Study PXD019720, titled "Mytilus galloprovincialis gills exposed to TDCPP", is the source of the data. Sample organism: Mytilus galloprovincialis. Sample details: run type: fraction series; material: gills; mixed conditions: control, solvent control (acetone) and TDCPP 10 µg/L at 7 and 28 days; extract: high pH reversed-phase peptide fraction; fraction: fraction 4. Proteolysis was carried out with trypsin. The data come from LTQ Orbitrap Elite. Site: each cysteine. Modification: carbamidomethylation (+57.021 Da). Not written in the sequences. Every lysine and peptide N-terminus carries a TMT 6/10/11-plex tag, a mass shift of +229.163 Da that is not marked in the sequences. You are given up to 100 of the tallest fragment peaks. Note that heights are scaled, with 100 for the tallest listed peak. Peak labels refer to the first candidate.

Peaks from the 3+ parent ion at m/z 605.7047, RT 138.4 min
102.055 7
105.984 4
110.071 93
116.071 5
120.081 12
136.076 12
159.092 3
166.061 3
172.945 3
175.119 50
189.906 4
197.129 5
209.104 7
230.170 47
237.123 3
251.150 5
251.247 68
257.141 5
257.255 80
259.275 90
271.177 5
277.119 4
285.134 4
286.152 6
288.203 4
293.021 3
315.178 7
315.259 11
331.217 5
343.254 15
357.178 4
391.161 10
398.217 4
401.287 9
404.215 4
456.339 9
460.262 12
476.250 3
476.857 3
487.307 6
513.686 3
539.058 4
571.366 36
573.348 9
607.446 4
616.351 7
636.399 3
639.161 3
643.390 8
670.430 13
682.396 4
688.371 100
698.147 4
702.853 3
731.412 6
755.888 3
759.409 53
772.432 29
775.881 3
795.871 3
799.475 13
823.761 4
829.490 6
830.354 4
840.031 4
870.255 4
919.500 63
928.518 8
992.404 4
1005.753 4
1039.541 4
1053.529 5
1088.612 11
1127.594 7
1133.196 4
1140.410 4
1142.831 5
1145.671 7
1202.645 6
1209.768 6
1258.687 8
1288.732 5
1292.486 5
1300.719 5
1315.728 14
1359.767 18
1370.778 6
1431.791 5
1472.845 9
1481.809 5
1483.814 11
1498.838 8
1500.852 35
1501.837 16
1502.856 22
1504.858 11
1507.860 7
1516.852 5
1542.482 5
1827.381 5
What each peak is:
175.12 → y1 +R
288.20 → y2 +L
401.29 → y3 +I
1145.67 → y7
1359.77 → y9 +DV
1472.85 → y10 +I
343.25 → b1 +L
456.34 → b2 +I
571.37 → b3 +D
670.43 → b4 +V
799.48 → b5 +E
928.52 → b6 +E
643.39 → b7++ +K
271.18 → y2-NH3
315.26 → a1
102.06 → immonium E
230.17 → intact tag
Peptide candidates: {"LIDVEEKEILR": "99%"}
PTMs: only the fixed ones; Elemental formula: C76[13C]8H145N17[15N]2O24; Intensity explained: 20%; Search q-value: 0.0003; Neutral mass: 1814.092 Da